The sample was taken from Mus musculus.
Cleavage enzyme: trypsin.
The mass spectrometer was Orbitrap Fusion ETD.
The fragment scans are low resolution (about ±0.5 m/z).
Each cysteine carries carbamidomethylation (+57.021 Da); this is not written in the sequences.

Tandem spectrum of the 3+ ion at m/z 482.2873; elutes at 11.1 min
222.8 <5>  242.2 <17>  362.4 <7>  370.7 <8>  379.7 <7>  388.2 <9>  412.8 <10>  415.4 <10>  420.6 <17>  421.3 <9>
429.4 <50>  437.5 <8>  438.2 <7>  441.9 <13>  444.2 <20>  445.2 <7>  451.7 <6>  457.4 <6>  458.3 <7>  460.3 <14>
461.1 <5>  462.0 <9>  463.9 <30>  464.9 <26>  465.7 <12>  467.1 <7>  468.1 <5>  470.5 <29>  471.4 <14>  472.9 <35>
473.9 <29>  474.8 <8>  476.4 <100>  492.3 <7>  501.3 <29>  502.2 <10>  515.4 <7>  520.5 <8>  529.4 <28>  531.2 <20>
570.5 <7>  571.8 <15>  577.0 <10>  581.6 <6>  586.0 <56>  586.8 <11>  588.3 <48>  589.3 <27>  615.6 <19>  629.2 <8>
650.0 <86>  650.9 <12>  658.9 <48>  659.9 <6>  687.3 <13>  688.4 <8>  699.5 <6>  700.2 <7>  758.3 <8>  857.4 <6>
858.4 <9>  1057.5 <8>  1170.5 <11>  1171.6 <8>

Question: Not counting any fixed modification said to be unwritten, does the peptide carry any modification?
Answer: Negative.

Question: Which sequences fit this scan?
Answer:
1. HIHLMPLSQIKK (secure, 98%)

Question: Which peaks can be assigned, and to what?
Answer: 388.2 y3 or b3; 412.8 b7-H2O++; 463.9 y8-H2O++; 472.9 y8++; 476.4 parent-H2O+++; 501.3 b4; 502.2 b4 isotope; 529.4 y9++ or b9++; 577.0 b10-H2O++; 586.0 b10++; 650.0 b11++; 699.5 y6-NH3; 1057.5 b9 or y9; 1170.5 b10; 1171.6 b10 isotope

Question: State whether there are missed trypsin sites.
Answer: 1; cleavage was missed after K11.

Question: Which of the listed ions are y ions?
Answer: y8.

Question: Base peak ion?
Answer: At m/z 476.4: parent-H2O+++, corresponding to the whole peptide after loss of water.

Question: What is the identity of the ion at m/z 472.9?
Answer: m/z 472.9: y8++, the last 8 residues (MPLSQIKK), charge 2+.